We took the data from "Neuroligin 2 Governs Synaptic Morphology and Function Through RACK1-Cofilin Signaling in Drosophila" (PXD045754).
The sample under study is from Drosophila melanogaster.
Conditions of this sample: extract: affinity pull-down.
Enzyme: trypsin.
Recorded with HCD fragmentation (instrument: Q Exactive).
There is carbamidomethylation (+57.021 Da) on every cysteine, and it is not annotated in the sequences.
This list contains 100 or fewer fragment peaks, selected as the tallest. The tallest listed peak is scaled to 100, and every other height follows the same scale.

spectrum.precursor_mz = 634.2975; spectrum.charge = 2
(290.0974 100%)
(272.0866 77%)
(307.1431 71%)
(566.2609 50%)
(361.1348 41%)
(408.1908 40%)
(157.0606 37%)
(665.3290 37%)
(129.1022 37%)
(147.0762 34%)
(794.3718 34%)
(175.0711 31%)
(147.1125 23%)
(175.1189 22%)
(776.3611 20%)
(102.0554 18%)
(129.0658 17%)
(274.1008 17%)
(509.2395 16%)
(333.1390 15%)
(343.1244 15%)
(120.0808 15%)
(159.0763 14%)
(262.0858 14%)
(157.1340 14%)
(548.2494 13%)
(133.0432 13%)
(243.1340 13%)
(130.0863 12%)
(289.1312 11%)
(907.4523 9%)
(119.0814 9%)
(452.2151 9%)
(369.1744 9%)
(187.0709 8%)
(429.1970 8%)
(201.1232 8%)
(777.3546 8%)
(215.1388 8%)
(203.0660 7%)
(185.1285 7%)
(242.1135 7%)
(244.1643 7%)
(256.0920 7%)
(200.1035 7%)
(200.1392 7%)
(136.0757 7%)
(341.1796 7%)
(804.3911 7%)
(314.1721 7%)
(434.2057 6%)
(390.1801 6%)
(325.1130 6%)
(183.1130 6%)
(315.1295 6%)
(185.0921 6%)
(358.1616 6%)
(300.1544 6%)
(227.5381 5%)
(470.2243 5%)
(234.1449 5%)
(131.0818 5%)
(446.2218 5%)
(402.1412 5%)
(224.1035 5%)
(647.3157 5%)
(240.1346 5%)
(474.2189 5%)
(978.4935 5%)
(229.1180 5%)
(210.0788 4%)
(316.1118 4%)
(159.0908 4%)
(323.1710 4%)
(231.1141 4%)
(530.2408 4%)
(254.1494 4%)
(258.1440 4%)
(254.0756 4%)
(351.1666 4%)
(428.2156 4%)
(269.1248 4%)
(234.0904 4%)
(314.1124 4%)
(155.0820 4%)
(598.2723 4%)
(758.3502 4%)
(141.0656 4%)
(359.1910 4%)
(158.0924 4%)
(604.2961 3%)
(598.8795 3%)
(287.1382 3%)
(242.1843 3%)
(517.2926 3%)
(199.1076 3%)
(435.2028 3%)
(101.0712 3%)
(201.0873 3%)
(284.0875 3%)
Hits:
1. SSDAIEVGTTCK | 99%
Mods: only the fixed ones
Formula: C50H86N14O22S
Calculated monoisotopic mass: 1266.5762 Da
From protein: Cysteine and histidine-rich domain-containing protein morgana (mora, Q9VCC0)
Observed mass: 1266.580 Da
Order not shown by the fragments: none
Marked peaks: y1 = 147.1125, y2 = 307.1431, y3 = 408.1908, y4 = 509.2395, y5 = 566.2609, y6 = 665.3290, y7 = 794.3718, y8 = 907.4523, y9 = 978.4935, b2 = 175.0711, b3 = 290.0974, b4 = 361.1348, b5 = 474.2189, y1-H2O = 129.1022, y1-NH3 = 130.0863, y2-H2O = 289.1312, y3-H2O = 390.1801, y5-H2O = 548.2494, y6-H2O = 647.3157, y7-H2O = 776.3611, b2-H2O = 157.0606, b3-H2O = 272.0866, b4-H2O = 343.1244, a2 = 147.0762, a4 = 333.1390, a5 = 446.2218, GT-CO internal = 131.0818, GT-H2O internal = 141.0656, AI-CO internal = 157.1340, GT internal = 159.0763, AI internal = 185.1285, DA internal = 187.0709, EV-CO internal = 201.1232, SD internal = 203.0660, IE-CO internal = 215.1388, EV internal = 229.1180, TC-CO internal = 234.0904, VGT-H2O internal = 240.1346, IE internal = 243.1340, SDA-H2O internal = 256.0920, VGT internal = 258.1440, TC internal = 262.0858, SDA internal = 274.1008, DAI internal = 300.1544, AIE internal = 314.1721, VGTT internal = 359.1910, DAIE internal = 429.1970, Imm-E = 102.0554, Imm-C(cam) = 133.0432